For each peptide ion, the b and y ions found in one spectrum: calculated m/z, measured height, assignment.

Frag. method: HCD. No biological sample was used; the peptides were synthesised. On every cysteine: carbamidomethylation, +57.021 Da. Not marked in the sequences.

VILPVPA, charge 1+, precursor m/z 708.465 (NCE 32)
(187.108; 10000)[y2] (213.160; 2900)[b2] (286.176; 200)[y3]
(326.244; 1200)[b3] (383.229; 1500)[y4] (423.297; 1200)[b4]
(496.313; 500)[y5] (522.365; 400)[b5]

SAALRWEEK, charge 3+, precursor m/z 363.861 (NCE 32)
(147.113; 10000)[y1] (159.076; 7402)[b2] (230.114; 500)[b3]
(276.155; 3701)[y2] (343.193; 600)[b6(2+)] (374.193; 400)[y5(2+)]
(405.198; 400)[y3] (430.735; 2300)[y6(2+)] (466.253; 6099)[y7(2+)]
(472.235; 800)[b8(2+)] (501.772; 1899)[y8(2+)] (591.277; 1000)[y4]
(747.378; 1801)[y5] (860.462; 1400)[y6] (931.500; 500)[y7]

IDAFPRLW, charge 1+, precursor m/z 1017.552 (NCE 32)
(229.118; 200)[b2] (300.155; 600)[b3] (318.181; 100)[y2]
(571.335; 700)[y4] (700.378; 800)[b6] (718.404; 300)[y5]
(789.441; 10000)[y6] (813.462; 300)[b7]